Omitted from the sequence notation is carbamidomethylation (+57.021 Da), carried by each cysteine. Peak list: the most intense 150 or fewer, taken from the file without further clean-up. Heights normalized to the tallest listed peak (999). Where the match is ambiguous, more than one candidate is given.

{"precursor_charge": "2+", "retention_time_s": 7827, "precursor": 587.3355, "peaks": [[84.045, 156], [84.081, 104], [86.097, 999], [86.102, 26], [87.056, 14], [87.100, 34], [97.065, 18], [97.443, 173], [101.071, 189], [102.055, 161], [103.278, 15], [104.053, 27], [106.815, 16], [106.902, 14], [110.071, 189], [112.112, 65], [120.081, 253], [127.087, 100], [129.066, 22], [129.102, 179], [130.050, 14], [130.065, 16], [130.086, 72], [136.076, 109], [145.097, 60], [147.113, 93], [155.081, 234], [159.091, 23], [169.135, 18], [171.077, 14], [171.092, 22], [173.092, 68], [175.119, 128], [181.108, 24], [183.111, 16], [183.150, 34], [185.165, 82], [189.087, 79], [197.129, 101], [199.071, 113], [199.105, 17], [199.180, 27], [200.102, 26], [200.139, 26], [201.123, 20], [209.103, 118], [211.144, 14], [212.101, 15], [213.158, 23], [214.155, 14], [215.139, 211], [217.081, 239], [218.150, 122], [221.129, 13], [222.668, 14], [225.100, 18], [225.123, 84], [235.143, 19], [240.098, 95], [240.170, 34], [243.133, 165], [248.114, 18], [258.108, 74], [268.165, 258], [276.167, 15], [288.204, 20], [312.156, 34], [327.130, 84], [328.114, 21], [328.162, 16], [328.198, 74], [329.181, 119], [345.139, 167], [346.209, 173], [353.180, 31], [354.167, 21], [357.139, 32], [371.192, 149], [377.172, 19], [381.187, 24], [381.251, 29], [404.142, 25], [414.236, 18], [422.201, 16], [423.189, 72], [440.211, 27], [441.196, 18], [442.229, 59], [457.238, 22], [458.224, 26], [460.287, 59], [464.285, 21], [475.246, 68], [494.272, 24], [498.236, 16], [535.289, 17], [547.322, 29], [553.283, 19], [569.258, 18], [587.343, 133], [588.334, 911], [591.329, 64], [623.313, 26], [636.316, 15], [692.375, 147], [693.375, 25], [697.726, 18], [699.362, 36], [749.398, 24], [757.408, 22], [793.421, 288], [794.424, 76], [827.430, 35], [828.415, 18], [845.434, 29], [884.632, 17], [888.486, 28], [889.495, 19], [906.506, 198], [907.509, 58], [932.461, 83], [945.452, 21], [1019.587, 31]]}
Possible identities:
- [Delta:H(2)C(2)]-GAILTTMLATR, probability 85%
- none of these, probability 15%
Mods: an acetaldehyde adduct on the N-terminus
Monoisotopic mass: 1172.6587 Da
Error: -1.9 ppm
Bond coverage: 9 of 10
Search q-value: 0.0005
Observed mass: 1172.656 Da
Order taken from the database: L8-A9
Marked peaks: 86.10 = imm(L/I); 793.42 = y7; 268.17 = b3; 155.08 = b2; 906.51 = y8; 84.05 = b1; 692.38 = y6; 175.12 = y1; 127.09 = a2; 794.42 = y7+i; 591.33 = y5; 460.29 = y4; 907.51 = y8+i; 240.17 = a3; 87.10 = imm(L/I)+i; 1019.59 = y9; 381.25 = b4; 104.05 = imm(M); 693.38 = y6+i; 464.29 = b5-H2O; 276.17 = y2

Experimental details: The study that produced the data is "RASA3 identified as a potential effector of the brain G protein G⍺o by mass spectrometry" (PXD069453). The sample derives from Mus musculus. Experimental condition: material: whole brain lysate immunoprecipitate; treatment: anti-Gαo IP, GDP; dose: 100 µM nucleotide; extract: gel plug in-gel tryptic digest. The digestion used trypsin. The peptide ions were fragmented by HCD; the mass spectrometer was Q Exactive Plus.